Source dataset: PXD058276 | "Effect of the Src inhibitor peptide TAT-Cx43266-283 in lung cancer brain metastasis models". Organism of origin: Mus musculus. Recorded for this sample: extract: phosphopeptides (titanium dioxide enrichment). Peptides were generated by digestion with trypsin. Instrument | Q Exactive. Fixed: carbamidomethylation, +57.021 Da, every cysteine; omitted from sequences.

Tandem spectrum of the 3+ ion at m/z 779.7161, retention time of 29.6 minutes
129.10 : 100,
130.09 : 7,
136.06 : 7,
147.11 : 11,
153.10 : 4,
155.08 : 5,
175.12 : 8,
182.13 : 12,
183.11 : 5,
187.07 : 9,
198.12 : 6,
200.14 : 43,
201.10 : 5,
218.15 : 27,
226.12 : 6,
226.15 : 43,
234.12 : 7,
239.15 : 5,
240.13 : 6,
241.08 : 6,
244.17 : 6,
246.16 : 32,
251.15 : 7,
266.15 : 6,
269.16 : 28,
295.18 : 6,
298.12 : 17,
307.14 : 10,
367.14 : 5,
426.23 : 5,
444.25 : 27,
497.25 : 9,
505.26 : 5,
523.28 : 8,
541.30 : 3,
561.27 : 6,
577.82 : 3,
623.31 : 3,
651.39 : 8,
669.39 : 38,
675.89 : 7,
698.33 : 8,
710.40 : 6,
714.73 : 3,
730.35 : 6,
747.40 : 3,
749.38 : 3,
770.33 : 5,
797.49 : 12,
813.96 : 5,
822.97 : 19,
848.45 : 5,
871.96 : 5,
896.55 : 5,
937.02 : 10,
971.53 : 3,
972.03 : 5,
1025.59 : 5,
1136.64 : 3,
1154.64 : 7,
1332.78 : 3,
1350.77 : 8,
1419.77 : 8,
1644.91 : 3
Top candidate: AKS[Phospho]PMPKS[Phospho]PVEEVKPKPEAK - 99%
Modifications: phosphorylation on S3 and phosphorylation on S8; Calculated mass: 2336.1252 Da; Error: +0.5 ppm; Intensity explained: 69%; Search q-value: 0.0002; From protein: Neurofilament medium polypeptide (Nefm, P08553); Species: Mus musculus
Fragment ions: y1 = 147.11, y2 = 218.15, y4 = 444.25, y6 = 669.39, y7 = 797.49, y8 = 896.55, y9 = 1025.59, y10 = 1154.64, y10^2+ = 577.82, y12 = 1350.77, y12^2+ = 675.89, y15^2+ = 871.96, b2 = 200.14, b3 = 367.14, b5^2+ = 298.12, y1-H2O = 129.10, y1-NH3 = 130.09, y4-H2O = 426.23, y6-H2O = 651.39, y10-H2O = 1136.64, y13-H3PO4 = 1419.77, y13-H3PO4^2+ = 710.40, y15-H3PO4^2+ = 822.97, y17-H3PO4^2+ = 937.02, b2-H2O = 182.13, b2-NH3 = 183.11, b3-H3PO4 = 269.16, b5-H3PO4 = 497.25, PK internal = 226.15